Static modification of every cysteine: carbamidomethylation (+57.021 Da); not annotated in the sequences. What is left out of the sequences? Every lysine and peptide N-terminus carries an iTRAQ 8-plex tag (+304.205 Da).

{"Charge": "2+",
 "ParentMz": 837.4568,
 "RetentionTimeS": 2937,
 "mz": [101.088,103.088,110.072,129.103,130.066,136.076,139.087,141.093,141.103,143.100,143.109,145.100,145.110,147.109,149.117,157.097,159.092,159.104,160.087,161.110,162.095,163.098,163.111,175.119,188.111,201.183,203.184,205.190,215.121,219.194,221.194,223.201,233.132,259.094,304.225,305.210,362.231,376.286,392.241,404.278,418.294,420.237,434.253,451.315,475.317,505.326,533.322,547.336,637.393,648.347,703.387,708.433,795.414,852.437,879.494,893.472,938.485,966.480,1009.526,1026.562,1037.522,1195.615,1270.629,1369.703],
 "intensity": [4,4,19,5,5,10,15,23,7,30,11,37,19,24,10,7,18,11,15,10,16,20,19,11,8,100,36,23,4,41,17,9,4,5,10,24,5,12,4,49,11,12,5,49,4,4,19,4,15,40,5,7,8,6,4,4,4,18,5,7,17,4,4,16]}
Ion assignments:
ion	m/z
y1	451.32
y2	637.39
y3	708.43
y5	879.49
y6	1026.56
y8	1270.63
b1	404.28
b2	533.32
b3	648.35
b4	795.41
b5	852.44
b6	966.48
b7	1037.52
y6-NH3	1009.53
a1	376.29
a2	505.33
a6	938.49
imm. W	159.09
tag ion	305.21
Ranked matches:
- VEDFGNAWK (confidence 99%)
Formula: C63[13C]14H116N18[15N]2O21 | Calculated monoisotopic mass: 1672.9034 Da | Error: -2.6 ppm | Matched intensity: 32% | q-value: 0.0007 | From protein: von Willebrand factor (VWF, P04275) | Organism: Homo sapiens | Observed mass: 1672.899 Da | Order taken from the database: none

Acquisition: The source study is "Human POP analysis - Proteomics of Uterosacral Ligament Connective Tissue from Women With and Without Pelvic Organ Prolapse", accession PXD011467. Source organism: Homo sapiens. Recorded for this sample: material: uterosacral ligament connective tissue. Proteins were subjected to digestion with trypsin. Analysis was carried out on Q Exactive.